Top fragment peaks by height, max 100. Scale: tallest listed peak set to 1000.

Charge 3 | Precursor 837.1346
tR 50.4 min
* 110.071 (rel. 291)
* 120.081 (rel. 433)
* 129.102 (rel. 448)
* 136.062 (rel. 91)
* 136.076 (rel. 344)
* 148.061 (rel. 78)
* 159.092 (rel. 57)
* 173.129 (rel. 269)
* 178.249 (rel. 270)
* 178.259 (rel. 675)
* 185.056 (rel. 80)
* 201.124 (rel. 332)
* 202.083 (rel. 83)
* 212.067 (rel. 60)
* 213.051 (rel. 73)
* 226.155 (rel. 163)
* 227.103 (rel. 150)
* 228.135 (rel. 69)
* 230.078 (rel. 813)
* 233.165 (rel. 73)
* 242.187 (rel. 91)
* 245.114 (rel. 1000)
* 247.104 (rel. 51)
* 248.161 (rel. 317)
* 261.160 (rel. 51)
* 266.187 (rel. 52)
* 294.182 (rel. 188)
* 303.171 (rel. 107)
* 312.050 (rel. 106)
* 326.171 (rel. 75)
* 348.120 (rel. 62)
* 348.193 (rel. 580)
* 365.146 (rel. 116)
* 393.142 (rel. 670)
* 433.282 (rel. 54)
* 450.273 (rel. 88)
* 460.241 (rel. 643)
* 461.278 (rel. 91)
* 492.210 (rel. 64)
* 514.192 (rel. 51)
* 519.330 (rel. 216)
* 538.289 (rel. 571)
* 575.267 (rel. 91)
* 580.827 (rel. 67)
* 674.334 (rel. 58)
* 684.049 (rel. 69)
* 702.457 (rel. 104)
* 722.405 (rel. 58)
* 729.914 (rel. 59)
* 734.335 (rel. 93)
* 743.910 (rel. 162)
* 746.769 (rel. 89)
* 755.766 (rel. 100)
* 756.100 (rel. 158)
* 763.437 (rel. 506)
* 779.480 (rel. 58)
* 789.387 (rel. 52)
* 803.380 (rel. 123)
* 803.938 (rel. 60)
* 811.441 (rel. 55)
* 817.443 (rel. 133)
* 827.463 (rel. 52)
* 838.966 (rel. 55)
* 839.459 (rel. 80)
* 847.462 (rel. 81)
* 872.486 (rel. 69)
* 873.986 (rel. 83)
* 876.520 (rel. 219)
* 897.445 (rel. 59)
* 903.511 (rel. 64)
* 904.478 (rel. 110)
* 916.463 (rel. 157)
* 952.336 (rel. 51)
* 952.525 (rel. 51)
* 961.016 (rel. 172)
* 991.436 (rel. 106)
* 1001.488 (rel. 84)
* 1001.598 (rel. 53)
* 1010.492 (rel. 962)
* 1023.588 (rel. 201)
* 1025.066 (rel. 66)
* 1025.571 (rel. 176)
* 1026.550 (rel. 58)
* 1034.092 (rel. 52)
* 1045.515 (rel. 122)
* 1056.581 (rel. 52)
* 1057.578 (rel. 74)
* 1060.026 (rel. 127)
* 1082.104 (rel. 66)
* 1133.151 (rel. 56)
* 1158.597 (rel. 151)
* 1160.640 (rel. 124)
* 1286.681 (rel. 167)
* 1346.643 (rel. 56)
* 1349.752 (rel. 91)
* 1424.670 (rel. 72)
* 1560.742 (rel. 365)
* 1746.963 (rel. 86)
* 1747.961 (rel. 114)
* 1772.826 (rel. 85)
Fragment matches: y1 = 148.061 | y2 = 245.114 | y5 = 538.289 | y7 = 763.437 | y8 = 876.520 | y9 = 1023.588 | y10 = 1160.640 | y10++ = 580.827 | y14++ = 811.441 | y16++ = 904.478 | y17++ = 961.016 | y18++ = 1025.066 | b2 = 201.124 | b3 = 348.193 | b4 = 461.278 | b6 = 702.457 | b9 = 1001.598 | b12 = 1349.752 | b13++ = 743.910 | b14++ = 817.443 | b15 = 1746.963 | b15++ = 873.986 | b20++ = 1133.151 | y2-H2O = 227.103 | y3-H2O = 326.171 | a2 = 173.129 | a4 = 433.282 | PPV internal = 294.182 | PKPPV internal = 519.330 | H immonium = 110.071 | F immonium = 120.081 | b15 isotope = 1747.961
Best candidate: SLFLKLDALSNFHFIPKPPVPE
Chance of being right: 99%
Formula: C122H185N27O30; Mass error: +1.6 ppm; Share of listed intensity explained: 39%; Bonds covered: 14 of 21; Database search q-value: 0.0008; Neutral mass: 2508.382 Da; Termini: one end was not made by the enzyme; Stretches of unproven order: S1-L2, D7-A8, S10-F12, P16-K17, P18-V20

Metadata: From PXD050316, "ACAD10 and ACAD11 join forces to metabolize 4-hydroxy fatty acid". In terms of species, the sample is from Homo sapiens. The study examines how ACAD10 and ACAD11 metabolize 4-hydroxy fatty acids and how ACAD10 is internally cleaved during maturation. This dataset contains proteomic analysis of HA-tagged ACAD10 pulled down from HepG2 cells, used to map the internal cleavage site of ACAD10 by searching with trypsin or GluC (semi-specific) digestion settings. Sample details: material: cell lysate affinity pull-down; extract: anti-HA pull-down. The proteins underwent Glu-C digestion. Measured on Orbitrap Fusion Lumos (HCD).